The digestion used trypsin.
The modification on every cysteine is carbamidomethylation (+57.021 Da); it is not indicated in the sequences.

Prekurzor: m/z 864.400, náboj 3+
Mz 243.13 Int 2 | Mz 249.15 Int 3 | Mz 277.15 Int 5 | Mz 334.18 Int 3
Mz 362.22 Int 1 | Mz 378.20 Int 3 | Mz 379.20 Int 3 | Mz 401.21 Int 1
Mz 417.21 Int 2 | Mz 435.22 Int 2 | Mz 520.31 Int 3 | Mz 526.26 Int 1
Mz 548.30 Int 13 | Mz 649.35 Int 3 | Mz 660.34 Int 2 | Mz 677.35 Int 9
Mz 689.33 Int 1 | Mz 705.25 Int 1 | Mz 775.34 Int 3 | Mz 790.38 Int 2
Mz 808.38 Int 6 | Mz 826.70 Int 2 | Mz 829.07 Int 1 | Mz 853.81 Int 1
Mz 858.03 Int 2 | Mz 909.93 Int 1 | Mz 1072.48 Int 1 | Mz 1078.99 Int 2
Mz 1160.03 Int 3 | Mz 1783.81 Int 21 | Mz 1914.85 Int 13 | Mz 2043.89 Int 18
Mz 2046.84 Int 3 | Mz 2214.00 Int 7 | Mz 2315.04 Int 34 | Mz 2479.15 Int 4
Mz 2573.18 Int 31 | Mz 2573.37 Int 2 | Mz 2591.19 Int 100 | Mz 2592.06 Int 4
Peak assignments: [(277.15, "b2+"), (378.20, "b3+"), (417.21, "b4-H2O+"), (435.22, "b4+"), (548.30, "b5+"), (649.35, "a6+"), (677.35, "b6+"), (775.34, "y7+"), (790.38, "b7-H2O+"), (808.38, "b7+"), (1078.99, "y18++"), (1783.81, "y15+"), (1914.85, "y16+"), (2043.89, "y17+"), (2214.00, "y19+"), (2315.04, "y20+"), (2591.19, "p+")]
Best match: LYTGLEMPTDEYQKFQAENEGK
Match confidence: 90%
Chemical formula: C114H171N27O40S | Calculated mass: 2590.1897 Da | Intensity explained: 75% | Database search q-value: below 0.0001 | Order not fixed by the main ion series: L1-Y2, P8-F15, Q16-K22